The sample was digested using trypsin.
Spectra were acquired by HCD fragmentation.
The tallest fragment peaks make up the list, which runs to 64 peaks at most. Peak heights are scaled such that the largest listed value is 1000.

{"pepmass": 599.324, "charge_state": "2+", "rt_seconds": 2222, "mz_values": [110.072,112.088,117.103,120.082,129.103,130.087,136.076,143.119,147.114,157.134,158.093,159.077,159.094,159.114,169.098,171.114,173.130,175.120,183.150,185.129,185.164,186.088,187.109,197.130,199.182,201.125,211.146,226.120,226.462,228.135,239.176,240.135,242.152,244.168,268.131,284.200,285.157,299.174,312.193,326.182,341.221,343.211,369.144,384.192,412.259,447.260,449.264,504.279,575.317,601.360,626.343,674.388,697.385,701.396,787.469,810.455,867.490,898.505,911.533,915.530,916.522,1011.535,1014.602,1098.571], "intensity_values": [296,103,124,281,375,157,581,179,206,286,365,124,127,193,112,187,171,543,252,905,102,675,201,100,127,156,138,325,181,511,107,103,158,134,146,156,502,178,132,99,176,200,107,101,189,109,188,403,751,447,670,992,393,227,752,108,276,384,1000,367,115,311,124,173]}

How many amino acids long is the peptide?
12 amino acid residues.

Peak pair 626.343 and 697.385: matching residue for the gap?
The gap comes to 71.042. The residue that fits is alanine (A), residue mass 71.037.

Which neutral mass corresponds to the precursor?
1196.633 Da, the result of (m/z minus 1.00728) times 2.

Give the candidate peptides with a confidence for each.
1. VSGSGLAPWPAR, 99%

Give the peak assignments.
175.120: y1; 343.211: y3; 626.343: y5; 697.385: y6; 810.455: y7; 867.490: y8; 1011.535: y10; 1098.571: y11; 187.109: b2; 158.093: y1-NH3; 326.182: y3-NH3; 169.098: b2-H2O; 226.120: b3-H2O; 159.114: a2; 242.152: internal-GLA; 112.088: imm(R-NH3); 159.094: imm(W)
Probably mixed in: LAVQLVAGGSGVK [z=2] - 147.114: y1; 185.129: b2; 284.200: b3; 412.259: b4; 447.260: y5; 504.279: y6; 575.317: y7; 674.388: y8; 787.469: y9; 915.530: y10; 1014.602: y11